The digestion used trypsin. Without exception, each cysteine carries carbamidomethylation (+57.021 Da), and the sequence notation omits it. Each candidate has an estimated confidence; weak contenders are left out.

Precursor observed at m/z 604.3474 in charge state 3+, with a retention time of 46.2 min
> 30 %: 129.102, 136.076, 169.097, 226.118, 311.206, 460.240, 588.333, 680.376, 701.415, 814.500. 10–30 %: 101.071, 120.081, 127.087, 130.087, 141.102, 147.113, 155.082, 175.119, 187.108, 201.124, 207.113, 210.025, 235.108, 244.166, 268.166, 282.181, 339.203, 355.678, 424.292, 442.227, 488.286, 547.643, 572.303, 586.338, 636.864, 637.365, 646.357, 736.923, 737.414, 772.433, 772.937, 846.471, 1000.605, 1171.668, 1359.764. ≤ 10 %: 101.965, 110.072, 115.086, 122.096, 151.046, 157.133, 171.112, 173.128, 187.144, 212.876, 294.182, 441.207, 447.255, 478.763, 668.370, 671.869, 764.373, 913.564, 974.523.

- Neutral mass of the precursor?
  1810.020 Da = 3 × (m/z − 1.00728).

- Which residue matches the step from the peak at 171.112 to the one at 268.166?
  Taking the difference yields 97.054, in agreement with proline (P), residue mass 97.053.

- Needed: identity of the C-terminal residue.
  It is lysine (K).

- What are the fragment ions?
  m/z 147.113: y1 +K
m/z 460.240: y4 +PSE
m/z 588.333: y5 +K
m/z 701.415: y6 +L
m/z 814.500: y7 +I
m/z 913.564: y8 +V
m/z 1000.605: y9 +S
m/z 1171.668: y11 +GN
m/z 586.338: y11^2+
m/z 636.864: y12^2+ +T
m/z 1359.764: y13 +S
m/z 680.376: y13^2+
m/z 736.923: y14^2+ +L
m/z 772.433: y15^2+ +A
m/z 547.643: y16^3+ +P
m/z 171.112: b2 +LG
m/z 268.166: b3 +P
m/z 339.203: b4 +A
m/z 129.102: y1-H2O
m/z 130.087: y1-NH3
m/z 442.227: y4-H2O
m/z 671.869: y13-NH3^2+
m/z 311.206: a4
m/z 226.118: internal GPA
m/z 282.181: internal PAL
m/z 772.937: y15^2+ isotope

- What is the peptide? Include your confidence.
  1) LGPALSTGNSVILKPSEK, probability 99%